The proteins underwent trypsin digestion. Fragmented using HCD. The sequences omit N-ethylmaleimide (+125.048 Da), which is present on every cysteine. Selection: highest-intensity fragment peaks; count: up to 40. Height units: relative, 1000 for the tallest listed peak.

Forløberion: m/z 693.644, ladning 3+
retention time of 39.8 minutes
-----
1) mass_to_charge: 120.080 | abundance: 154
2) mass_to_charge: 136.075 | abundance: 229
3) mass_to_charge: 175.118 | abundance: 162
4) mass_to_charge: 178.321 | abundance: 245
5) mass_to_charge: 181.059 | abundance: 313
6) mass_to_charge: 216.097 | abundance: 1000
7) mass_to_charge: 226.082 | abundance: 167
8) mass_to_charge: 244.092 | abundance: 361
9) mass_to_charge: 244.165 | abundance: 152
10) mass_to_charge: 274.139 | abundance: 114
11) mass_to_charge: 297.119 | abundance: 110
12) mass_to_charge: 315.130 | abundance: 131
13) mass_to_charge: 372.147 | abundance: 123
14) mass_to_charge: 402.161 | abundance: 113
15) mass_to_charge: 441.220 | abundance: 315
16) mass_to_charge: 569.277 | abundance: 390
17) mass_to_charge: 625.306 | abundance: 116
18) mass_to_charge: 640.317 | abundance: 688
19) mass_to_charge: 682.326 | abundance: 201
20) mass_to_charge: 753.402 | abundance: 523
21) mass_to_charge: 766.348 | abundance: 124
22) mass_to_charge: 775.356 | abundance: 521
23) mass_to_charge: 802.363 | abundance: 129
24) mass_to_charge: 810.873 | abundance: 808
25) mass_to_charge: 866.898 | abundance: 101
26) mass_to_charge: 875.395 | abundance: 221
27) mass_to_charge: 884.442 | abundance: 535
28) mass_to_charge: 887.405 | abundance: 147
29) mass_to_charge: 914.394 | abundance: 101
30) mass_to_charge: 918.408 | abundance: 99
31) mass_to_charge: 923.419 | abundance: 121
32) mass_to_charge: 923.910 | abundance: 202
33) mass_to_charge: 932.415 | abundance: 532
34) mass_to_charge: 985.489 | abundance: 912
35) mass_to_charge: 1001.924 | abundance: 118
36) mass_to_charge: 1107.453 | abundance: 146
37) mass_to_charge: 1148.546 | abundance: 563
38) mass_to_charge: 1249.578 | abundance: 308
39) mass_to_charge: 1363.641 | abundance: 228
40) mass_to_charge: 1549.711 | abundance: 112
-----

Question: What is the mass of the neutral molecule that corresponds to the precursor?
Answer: 2077.910 Da = 3 × (m/z − 1.00728).

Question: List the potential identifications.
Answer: SQNEAGENTYTMLAQHER
Chance of being right: 0.99
Lower-ranked matches: none

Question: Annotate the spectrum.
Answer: 216.10 = b2; 985.49 = y8; 810.87 = y14++; 640.32 = y5; 1148.55 = y9; 884.44 = y7; 932.42 = y16++; 753.40 = y6; 775.36 = y13++; 569.28 = y4; 244.09 = internal-NE; 441.22 = y3; 1249.58 = y10; 136.08 = immonium Y; 1363.64 = y11; 875.40 = y15++; 923.91 = y16-NH3++; 682.33 = y11++; 226.08 = internal-NE-H2O; 175.12 = y1; 315.13 = internal-NEA; 802.36 = y14-NH3++; 766.35 = y13-H2O++; 923.42 = y16-H2O++; 625.31 = y10++; 402.16 = internal-GENT; 1549.71 = y13; 297.12 = internal-NEA-H2O

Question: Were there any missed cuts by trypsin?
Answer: None present.